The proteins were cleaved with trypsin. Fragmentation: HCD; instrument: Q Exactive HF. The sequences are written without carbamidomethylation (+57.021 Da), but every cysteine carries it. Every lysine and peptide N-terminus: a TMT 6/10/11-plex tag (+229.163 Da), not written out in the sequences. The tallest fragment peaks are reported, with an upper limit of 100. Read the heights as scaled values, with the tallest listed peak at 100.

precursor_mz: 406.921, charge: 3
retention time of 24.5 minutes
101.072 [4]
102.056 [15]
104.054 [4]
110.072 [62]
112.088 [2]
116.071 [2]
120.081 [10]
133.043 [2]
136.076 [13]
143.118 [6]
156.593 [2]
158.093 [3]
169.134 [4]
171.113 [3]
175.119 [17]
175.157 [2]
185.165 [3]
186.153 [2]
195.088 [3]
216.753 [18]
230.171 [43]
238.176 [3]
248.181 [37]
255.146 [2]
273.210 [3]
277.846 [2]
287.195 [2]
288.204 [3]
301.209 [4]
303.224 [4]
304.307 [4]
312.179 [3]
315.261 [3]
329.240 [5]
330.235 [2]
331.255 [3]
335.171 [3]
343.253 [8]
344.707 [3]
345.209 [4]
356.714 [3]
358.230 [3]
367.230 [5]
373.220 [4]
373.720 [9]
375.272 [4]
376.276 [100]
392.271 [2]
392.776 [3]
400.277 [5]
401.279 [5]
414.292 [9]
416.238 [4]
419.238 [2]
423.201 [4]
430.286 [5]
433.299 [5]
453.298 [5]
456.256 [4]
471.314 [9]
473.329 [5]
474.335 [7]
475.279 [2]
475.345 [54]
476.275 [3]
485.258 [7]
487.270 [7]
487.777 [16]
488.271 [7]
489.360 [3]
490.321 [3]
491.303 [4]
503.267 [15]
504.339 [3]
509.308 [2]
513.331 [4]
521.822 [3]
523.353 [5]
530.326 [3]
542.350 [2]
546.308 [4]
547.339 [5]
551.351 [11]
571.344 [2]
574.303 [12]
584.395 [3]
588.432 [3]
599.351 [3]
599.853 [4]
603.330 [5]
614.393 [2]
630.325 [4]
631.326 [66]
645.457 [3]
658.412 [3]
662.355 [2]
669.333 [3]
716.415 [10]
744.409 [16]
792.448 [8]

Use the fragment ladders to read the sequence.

The 3+ precursor at m/z 406.921 corresponds to a neutral mass of 1217.741 Da.

Starting from water plus a proton (19.018), the y series reads from the C-terminus:
y1 376.276: +357.258 = K(+229.16)
y2 475.345: +99.069 = V
y3 588.432: +113.087 = L/I
y4 645.457: +57.025 = G
Gap between the last y ion and the whole peptide (MH+): 573.29 = a gap of unknown composition

b series | from N-terminus | start H+ (1.007):
b1 287.195: +286.188 = G with the terminal +229.16
b2 416.238: +129.043 = E
b3 503.267: +87.029 = S
b4 574.303: +71.036 = A
b5 631.326: +57.023 = G
b6 744.409: +113.083 = L/I
MH+ less water exceeds the last b ion by 456.33, corresponding to a gap consistent with K(+229.16) + V

Match = GESAGLVK, mass (calc.) = 1217.739 Da. The masses do not tell L from I, so that choice is not read from the ladders.

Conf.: very strong
Assignments:
mz,ion
376.276,y1 +K
475.345,y2 +V
238.176,y2(2+)
588.432,y3 +L
645.457,y4 +G
287.195,b1 +G
416.238,b2 +E
503.267,b3 +S
574.303,b4 +A
631.326,b5 +G
744.409,b6 +L
485.258,b3-H2O
475.279,a3
546.308,a4
603.330,a5
716.415,a6
102.056,immonium E
230.171,intact tag